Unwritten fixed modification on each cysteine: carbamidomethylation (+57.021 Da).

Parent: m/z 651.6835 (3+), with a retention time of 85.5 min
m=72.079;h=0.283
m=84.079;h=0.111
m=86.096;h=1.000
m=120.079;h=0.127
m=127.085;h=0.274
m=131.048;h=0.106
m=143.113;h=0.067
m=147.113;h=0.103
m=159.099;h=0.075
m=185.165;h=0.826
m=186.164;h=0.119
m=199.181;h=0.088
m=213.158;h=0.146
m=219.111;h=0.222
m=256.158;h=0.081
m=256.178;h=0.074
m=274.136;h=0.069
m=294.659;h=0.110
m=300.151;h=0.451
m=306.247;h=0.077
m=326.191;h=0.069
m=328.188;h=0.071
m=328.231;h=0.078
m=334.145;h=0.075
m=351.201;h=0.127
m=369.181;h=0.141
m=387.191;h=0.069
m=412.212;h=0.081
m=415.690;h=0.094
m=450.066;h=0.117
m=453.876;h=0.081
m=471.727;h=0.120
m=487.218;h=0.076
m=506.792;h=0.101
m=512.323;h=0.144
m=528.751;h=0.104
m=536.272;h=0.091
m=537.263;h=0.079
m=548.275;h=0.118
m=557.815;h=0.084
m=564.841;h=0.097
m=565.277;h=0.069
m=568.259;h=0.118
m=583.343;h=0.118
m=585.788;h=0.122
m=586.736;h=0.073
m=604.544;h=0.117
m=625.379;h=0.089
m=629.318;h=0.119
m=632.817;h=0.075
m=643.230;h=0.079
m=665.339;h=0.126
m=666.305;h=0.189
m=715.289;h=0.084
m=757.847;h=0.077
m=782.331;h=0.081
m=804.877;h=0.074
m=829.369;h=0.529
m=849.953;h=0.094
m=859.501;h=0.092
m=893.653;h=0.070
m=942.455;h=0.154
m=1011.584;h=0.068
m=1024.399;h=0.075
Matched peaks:
m/z 72.079: imm. V
m/z 86.096: imm. L/I
m/z 120.079: imm. F
m/z 147.113: y1
m/z 185.165: a2
m/z 213.158: b2
m/z 328.188: b3
m/z 351.201: y3
m/z 471.727: y8(2+)
m/z 537.263: y5
m/z 548.275: y9-H2O(2+)
m/z 585.788: y10(2+)
m/z 629.318: y11(2+)
m/z 666.305: y6
m/z 829.369: y7
m/z 942.455: y8
m/z 1011.584: b10
Putative peptide: LVDLALASGK(carb)IYEGEGFK (90%)
Precursor mass error: +1.6 ppm
Explained intensity: 46%
Bond coverage: 10 of 17
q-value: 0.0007
From protein: 2,3-bisphosphoglycerate-independent phosphoglycerate mutase (L484_022764, W9SCE4)
Protein positions: 100-117
Precursor neutral mass: 1952.029 Da
Order taken from the database: L1-V2, L4-A7, G9-K10, G14-E15, G16-F17

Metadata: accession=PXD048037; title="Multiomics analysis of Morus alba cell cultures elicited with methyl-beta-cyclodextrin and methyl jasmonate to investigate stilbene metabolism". Organism of origin: Morus alba. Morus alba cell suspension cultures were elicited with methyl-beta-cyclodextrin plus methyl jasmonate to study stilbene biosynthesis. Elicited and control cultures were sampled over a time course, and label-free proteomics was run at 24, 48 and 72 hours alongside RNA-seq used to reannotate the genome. Proteolysis was carried out with trypsin. Peptides were fragmented with CID and the spectra were recorded on 6550 iFunnel Q-TOF LC/MS.